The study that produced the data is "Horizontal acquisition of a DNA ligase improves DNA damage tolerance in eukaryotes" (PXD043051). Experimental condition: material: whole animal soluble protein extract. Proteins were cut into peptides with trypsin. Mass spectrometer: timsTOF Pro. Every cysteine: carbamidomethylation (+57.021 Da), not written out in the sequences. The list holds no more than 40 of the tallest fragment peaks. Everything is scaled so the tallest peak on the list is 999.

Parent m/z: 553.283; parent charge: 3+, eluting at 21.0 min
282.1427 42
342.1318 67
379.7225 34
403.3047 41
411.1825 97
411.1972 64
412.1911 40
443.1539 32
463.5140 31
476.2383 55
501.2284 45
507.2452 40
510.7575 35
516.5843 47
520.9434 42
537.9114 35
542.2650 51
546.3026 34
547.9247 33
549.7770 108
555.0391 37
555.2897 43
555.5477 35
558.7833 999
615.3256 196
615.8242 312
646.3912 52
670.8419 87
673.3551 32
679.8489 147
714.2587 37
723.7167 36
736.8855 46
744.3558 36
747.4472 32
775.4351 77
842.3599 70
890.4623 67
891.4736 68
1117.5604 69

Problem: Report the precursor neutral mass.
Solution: 1656.827 Da = 3 × (m/z − 1.00728).

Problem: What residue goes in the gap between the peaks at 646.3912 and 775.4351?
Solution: The spacing comes out at 129.0439. That corresponds to glutamate (E), residue mass 129.0426.

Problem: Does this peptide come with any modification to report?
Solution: Negative.

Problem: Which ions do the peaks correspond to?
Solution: 282.1427 b3-H2O, 342.1318 internal-PED, 403.3047 y3, 549.7770 y9-H2O^2, 558.7833 y9^2, 615.3256 y10^2, 646.3912 y5, 670.8419 y11-H2O^2, 679.8489 y11^2, 714.2587 internal-PEDENE, 775.4351 y6, 890.4623 y7, 891.4736 y7 13C

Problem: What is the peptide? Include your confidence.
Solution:
1. EGLELPEDENEKKK	99%

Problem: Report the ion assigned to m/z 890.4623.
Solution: The peak at m/z 890.4623 comes from y7, that is, the last 7 residues (DENEKKK), charge 1+.

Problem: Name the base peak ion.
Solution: The peak at m/z 558.7833 comes from y9^2, that is, the last 9 residues (PEDENEKKK), charge 2+.

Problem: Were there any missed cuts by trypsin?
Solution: Number missed: 2, directly after K12 and K13.